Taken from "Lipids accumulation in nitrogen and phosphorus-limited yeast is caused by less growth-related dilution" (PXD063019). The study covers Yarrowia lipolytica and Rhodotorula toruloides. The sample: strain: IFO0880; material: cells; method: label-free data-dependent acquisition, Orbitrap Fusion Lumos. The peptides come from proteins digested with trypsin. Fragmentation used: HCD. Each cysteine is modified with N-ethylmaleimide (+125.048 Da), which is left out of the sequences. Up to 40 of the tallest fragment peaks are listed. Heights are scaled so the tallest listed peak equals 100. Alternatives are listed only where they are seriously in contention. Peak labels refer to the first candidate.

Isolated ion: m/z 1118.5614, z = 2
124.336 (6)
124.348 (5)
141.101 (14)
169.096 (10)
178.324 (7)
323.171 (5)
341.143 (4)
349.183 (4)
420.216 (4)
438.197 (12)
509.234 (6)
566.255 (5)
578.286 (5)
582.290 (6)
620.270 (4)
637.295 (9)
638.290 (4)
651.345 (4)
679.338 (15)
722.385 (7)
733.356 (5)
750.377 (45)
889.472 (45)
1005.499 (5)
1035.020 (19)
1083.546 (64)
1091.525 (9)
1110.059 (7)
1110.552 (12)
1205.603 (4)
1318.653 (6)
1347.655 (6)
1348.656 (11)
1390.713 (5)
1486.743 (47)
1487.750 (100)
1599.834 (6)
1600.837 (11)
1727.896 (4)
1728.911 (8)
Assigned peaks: 1486.743 y15, 889.472 y9, 750.377 b7, 679.338 y7, 141.101 a2, 438.197 internal-PPQD, 1110.552 precursor-NH3(2+) 13C, 1600.837 y16 13C, 169.096 b2, 1091.525 y11, 637.295 b6, 722.385 a7, 1110.059 precursor-NH3(2+), 1318.653 y13, 1347.655 b13, 509.234 b5, 1599.834 y16, 582.290 internal-PQDQL, 578.286 y6, 733.356 b7-NH3, 323.171 internal-PPQ, 566.255 internal-PPQDQ, 620.270 b6-NH3, 349.183 y3, 1727.896 y17, 420.216 y4, 341.143 internal-PQD
Top candidate: APPQDQLPANLSDPITSAASSR [very high, 99%]
Formula: C94H154N28O35
Calculated mass: 2235.1131 Da
Mass error: -2.2 ppm
Matched intensity: 56%
Bonds covered: 11 of 21
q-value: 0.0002
From protein: Uncharacterized protein (FGENESH: predicted gene_1.249, A0A0K3C6B4)
Residues: 262-283
Organism: Rhodotorula toruloides
Order not fixed by the main ion series: A1-P2, P3-D5, P8-A9, N10-L11, S12-D13, P14-I15, S17-A18, S20-R22